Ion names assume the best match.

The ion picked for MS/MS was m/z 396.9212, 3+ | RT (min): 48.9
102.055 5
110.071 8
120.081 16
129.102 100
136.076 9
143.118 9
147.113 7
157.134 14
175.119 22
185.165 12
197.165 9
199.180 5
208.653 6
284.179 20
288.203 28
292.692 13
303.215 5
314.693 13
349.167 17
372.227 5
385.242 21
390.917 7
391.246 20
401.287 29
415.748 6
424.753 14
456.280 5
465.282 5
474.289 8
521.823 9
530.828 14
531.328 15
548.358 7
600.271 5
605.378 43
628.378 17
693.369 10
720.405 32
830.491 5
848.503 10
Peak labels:
- y1 +R, 175.12
- y2 +I, 288.20
- y3 +I, 401.29
- y4 +F, 548.36
- y5 +G, 605.38
- y6 +D, 720.41
- y7 +K, 848.50
- y7++, 424.75
- y8++ +V, 474.29
- y9++ +L, 530.83
- b5++, 292.69
- y4-NH3, 531.33
- y7-H2O, 830.49
- y7-H2O++, 415.75
- y8-H2O++, 465.28
- y9-H2O++, 521.82
- b5-NH3++, 284.18
- precursor-H2O+++, 390.92
- precursor-NH3+++, 391.25
- internal-LVKD, 456.28
- F immonium, 120.08
Candidate sequences: {"KLVKDGFIIR": 0.99}
Modifications: none
Error: +2.3 ppm
Bond coverage: 9 of 9
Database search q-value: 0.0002
Order taken from the database: none

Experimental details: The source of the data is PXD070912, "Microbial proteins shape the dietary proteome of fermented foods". Recorded for this sample: material: tempeh; extract: SDS lysate, S-Trap tryptic peptides. Enzyme used for proteolysis: trypsin. Note that the data were acquired on Orbitrap Exploris 480 with HCD fragmentation.